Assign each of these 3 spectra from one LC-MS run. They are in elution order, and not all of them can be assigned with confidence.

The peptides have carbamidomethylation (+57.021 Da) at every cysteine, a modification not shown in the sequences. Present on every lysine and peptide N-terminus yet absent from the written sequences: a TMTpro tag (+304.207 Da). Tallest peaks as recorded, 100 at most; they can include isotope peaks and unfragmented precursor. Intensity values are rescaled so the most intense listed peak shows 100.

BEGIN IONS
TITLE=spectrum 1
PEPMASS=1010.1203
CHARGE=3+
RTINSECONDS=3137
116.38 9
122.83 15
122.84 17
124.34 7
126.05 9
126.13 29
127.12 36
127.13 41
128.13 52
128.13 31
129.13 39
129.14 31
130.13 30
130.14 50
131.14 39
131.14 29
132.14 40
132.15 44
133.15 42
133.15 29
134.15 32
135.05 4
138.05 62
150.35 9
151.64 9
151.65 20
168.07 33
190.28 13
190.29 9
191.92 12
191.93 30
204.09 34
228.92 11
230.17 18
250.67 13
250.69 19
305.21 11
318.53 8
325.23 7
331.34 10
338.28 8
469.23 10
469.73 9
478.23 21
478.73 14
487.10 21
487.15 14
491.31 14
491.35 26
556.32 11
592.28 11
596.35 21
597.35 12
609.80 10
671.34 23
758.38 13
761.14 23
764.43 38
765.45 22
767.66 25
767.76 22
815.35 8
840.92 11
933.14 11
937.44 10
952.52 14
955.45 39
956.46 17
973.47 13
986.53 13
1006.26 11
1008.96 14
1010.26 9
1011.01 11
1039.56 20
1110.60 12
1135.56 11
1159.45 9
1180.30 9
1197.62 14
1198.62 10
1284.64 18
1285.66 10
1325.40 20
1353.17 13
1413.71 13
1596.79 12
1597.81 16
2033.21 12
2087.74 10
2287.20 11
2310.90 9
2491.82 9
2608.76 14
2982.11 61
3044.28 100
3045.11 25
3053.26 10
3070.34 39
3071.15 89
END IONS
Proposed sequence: NHDSS[Phospho]QPTT[Phospho]PSQSSASSTPAPNLPR, probability 60%; or NHDSSQPT[Phospho]T[Phospho]PSQSSASSTPAPNLPR, probability 15%; or NHDSS[Phospho]QPT[Phospho]TPSQSSASSTPAPNLPR, probability 10%; or NHDS[Phospho]SQPTT[Phospho]PSQSSASSTPAPNLPR, probability 5%
The peaks do not settle the modification site.
Protein: Multivesicular body subunit 12B (Mvb12b, Q6KAU4)
Labelled peaks (top candidate):
mz,ion
126.13,reporter
127.12,reporter
127.13,reporter
128.13,reporter
128.13,reporter
129.13,reporter
129.14,reporter
130.13,reporter
130.14,reporter
131.14,reporter
131.14,reporter
132.14,reporter
132.15,reporter
133.15,reporter
133.15,reporter
134.15,reporter
305.21,intact tag
478.23,b6-H3PO4++
478.73,b6-H3PO4++ isotope
556.32,b2
596.35,y5
597.35,y5 isotope
671.34,b3
758.38,b4
764.43,y7
952.52,y9
955.45,b6-H3PO4
956.46,b6-H3PO4 isotope
1039.56,y10
1110.60,y11
1197.62,y12
1198.62,y12 isotope
1284.64,y13
1596.79,y16
1597.81,y16 isotope

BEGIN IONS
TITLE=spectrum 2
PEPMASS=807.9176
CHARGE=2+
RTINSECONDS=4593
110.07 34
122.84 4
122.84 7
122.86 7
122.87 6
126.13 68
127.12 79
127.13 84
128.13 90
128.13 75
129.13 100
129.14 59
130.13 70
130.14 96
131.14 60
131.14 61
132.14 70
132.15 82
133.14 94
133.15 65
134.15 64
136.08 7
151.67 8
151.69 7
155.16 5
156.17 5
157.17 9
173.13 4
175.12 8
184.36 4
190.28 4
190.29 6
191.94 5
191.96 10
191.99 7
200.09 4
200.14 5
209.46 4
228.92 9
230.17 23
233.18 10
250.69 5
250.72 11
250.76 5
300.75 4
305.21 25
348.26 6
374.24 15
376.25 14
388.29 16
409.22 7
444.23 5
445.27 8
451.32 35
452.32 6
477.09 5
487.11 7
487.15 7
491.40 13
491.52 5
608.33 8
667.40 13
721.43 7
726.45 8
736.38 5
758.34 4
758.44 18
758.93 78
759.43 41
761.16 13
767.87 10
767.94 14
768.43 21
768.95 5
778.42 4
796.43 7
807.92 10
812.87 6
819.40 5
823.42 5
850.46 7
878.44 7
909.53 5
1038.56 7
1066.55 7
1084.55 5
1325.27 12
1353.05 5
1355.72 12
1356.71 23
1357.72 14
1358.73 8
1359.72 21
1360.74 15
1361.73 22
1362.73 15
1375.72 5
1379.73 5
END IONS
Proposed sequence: AS[Phospho]YLESEK, probability 99%
Modifications: phosphorylation on S2
Formula: C56[13C]14H114N11[15N]4O25P
Precursor mass error: +0.5 ppm
Share of listed intensity explained: 72%
Cleavages seen: 5 of 7
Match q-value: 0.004
Protein: Immunoglobulin superfamily containing leucine-rich repeat protein 2 (Islr2, Q5RKR3)
Labelled peaks:
mz,ion
126.13,reporter
127.12,reporter
127.13,reporter
128.13,reporter
128.13,reporter
129.13,reporter
129.14,reporter
130.13,reporter
130.14,reporter
131.14,reporter
131.14,reporter
132.14,reporter
132.15,reporter
133.14,reporter
133.15,reporter
134.15,reporter
136.08,imm. Y
305.21,intact tag
348.26,a1
376.25,b1
445.27,b2-H3PO4
451.32,y1
452.32,y1 isotope
608.33,b3-H3PO4
667.40,y3
721.43,b4-H3PO4
758.93,precursor-H3PO4++
759.43,precursor-H3PO4++ isotope
778.42,y4-H2O
796.43,y4
807.92,precursor++
819.40,b4
850.46,b5-H3PO4
909.53,y5
1066.55,b7-H3PO4

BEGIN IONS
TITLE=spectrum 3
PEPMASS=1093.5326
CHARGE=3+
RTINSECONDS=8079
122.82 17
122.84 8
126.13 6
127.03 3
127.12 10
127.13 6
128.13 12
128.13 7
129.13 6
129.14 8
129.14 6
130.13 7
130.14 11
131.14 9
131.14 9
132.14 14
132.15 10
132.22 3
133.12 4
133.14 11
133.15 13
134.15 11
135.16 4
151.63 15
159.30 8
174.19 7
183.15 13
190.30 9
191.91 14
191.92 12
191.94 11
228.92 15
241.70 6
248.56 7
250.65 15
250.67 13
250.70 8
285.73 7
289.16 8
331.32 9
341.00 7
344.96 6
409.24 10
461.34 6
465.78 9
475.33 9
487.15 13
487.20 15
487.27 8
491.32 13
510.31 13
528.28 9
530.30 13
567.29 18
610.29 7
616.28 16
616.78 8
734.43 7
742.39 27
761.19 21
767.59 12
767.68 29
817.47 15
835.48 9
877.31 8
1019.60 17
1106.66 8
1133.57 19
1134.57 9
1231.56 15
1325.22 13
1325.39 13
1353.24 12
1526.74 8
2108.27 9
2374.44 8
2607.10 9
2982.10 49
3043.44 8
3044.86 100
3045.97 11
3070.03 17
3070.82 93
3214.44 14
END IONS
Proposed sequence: VAATSTLASTSQSPLFT[Phospho]PPQS[Phospho]PDQINR, probability 55%; or VAATSTLASTSQS[Phospho]PLFTPPQS[Phospho]PDQINR, probability 20%; or VAATSTLASTS[Phospho]QSPLFTPPQS[Phospho]PDQINR, probability 10%
The peaks do not settle the modification site.
Protein: Rho GTPase-activating protein 21 (Arhgap21, Q6DFV3)
Labelled peaks (top candidate):
mz,ion
126.13,reporter
127.12,reporter
127.13,reporter
128.13,reporter
128.13,reporter
129.13,reporter
129.14,reporter
129.14,reporter
130.13,reporter
130.14,reporter
131.14,reporter
131.14,reporter
132.14,reporter
132.15,reporter
133.14,reporter
133.15,reporter
134.15,reporter
135.16,reporter
289.16,y2
475.33,b2
530.30,y4
567.29,y10-H3PO4++
616.28,y10++
616.78,y10++ isotope
734.43,b5
742.39,y6
817.47,b6-H2O
835.48,b6
1019.60,b8
1106.66,b9
1133.57,y10-H3PO4
1134.57,y10-H3PO4 isotope
1231.56,y10

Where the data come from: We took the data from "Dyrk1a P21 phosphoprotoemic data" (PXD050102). The sample was taken from Mus musculus. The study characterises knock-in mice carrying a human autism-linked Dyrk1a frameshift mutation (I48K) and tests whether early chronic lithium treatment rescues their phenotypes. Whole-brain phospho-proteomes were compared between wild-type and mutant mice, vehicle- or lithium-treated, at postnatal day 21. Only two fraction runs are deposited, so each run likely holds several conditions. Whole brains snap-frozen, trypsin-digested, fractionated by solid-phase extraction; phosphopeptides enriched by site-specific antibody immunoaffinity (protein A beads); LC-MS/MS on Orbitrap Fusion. The sample: material: whole brain; time: postnatal day 21; extract: phosphopeptide immunoaffinity enrichment. The peptides come from proteins digested with trypsin. Instrument = Orbitrap Fusion; fragmentation = HCD.